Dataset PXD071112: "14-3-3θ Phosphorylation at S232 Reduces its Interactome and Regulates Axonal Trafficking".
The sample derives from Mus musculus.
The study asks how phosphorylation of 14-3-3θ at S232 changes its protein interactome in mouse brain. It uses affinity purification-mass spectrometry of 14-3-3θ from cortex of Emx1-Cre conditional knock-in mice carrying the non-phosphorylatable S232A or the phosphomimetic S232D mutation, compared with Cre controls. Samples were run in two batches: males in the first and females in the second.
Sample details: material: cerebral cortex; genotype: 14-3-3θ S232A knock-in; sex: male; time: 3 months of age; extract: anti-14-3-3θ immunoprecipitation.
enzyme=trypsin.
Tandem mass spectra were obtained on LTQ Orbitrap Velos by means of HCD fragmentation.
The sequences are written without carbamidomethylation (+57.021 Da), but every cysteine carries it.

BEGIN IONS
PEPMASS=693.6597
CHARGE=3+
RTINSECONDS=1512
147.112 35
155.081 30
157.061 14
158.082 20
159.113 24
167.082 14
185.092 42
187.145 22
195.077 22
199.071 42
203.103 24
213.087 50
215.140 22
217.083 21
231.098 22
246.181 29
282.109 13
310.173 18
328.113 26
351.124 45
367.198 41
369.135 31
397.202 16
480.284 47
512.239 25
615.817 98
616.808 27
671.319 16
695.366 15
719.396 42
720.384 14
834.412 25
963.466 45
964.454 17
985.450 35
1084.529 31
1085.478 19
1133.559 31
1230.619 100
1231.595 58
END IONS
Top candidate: ETSSVDTEPGLEDSKEEVK
Confidence in the match: 90%
Could also be: none found
Chemical formula: C85H139N21O39
Theoretical neutral mass: 2077.9539 Da
Error: +1.6 ppm
Share of listed intensity explained: 48%
Precursor neutral mass: 2077.957 Da
What each peak is: y1+ 147.112 | int. PG 155.081 | int. DT-H2O 199.071 | a2+ 203.103 | b2-H2O+ 213.087 | int. DT 217.083 | b2+ 231.098 | y2+ 246.181 | y11++ 615.817 | y12-H2O++ 671.319 | y6+ 719.396 | y7+ 834.412 | y8+ 963.466 | y10+ 1133.559 | y11+ 1230.619